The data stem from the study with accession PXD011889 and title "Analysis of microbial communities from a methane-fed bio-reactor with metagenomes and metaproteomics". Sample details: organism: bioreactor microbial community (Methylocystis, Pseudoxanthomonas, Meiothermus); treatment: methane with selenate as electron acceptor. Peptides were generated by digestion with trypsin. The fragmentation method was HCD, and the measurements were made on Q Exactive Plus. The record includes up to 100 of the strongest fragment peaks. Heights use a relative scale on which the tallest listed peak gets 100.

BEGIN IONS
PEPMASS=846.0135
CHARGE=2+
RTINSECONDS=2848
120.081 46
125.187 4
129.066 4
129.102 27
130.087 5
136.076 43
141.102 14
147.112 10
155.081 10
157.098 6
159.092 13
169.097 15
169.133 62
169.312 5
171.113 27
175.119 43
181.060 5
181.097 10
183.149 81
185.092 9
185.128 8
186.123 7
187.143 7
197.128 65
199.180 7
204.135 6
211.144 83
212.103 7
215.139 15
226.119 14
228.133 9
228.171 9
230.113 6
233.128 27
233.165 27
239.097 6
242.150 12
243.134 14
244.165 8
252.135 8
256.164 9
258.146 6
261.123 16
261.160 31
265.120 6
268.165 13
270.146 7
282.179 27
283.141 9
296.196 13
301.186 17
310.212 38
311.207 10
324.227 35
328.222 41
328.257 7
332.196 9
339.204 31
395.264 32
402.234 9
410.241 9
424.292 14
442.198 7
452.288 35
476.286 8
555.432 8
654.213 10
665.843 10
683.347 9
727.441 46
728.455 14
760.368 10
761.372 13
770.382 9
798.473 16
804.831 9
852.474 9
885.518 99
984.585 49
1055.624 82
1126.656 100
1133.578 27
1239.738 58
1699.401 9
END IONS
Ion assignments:
1126.656 y12
885.518 y9
1055.624 y11
1239.738 y13
984.585 y10
727.441 y7
175.119 y1
324.227 internal PII
452.288 b5
395.264 internal APII
339.204 b4
171.113 b2
282.179 internal API
798.473 y8
226.119 internal GAP
424.292 a5
242.150 b3
311.207 a4
256.164 internal IAA
252.135 internal APT-H2O
270.146 internal APT
258.146 internal AVS
Proposed sequence: IGAPIIAAVSAPTALAVR
Confidence: 50%
Also possible: LGAPIIAAVSAPTALAVR (confidence 50%)